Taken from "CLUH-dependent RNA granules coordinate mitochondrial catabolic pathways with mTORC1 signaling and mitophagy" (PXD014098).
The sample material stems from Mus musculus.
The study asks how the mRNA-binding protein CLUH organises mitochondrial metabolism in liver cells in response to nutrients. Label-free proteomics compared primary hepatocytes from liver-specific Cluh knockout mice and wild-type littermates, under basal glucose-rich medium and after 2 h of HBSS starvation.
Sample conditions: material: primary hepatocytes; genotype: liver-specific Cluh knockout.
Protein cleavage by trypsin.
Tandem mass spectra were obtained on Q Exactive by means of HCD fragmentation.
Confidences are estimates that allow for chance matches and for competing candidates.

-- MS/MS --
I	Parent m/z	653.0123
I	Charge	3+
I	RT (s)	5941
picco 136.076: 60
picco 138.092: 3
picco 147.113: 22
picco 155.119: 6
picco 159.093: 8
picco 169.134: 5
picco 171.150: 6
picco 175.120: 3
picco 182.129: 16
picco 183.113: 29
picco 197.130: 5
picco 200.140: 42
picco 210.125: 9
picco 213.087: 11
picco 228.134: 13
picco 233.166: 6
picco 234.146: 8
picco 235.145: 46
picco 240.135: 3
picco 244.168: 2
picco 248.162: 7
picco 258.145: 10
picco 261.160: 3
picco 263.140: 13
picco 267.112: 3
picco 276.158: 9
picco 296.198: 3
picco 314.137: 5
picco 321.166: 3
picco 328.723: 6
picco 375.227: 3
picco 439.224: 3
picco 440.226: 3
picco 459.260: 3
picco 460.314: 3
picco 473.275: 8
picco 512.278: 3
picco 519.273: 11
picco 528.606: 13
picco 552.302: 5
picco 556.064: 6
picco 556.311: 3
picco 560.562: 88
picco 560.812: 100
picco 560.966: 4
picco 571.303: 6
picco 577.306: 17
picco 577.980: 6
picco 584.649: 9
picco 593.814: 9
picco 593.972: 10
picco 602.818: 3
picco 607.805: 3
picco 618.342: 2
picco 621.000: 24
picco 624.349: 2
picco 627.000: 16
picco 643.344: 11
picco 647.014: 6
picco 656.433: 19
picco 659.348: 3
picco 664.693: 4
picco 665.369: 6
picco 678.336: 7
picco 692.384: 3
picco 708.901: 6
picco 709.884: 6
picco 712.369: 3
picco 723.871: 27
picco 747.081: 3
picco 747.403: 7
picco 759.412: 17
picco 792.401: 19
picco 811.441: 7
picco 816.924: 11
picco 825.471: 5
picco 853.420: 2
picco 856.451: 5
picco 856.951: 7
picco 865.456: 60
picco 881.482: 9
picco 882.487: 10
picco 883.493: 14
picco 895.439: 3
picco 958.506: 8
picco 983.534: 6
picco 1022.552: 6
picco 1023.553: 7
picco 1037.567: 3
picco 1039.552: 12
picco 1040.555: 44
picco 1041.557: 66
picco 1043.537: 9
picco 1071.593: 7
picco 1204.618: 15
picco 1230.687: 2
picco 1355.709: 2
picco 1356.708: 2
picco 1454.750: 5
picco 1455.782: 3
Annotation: y15 2+ (865.456), a2 (200.140), y1 (147.113), y13 2+ (759.412), y15 3+ (577.306), b2 (228.134), y14 2+ (816.924), y2-H2O (258.145), y2 (276.158), b2-H2O (210.125), y15-NH3 2+ (856.951), p-H2O 3+ (647.014), y12 2+ (708.901), y11 2+ (665.369), y15-H2O 2+ (856.451), y3 (375.227), y10 (1230.687)
Match: QVPDTSVQETDRILVEK, high, 99%
Formula: C83H141N23O31
Calculated mass: 1956.0164 Da
Error: -0.7 ppm
Explained intensity: 20%
Bond coverage: 9 of 16
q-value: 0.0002
Protein: ER membrane protein complex subunit 4 (Emc4, Q9CZX9)
Residues: 51-67
Observed mass: 1956.015 Da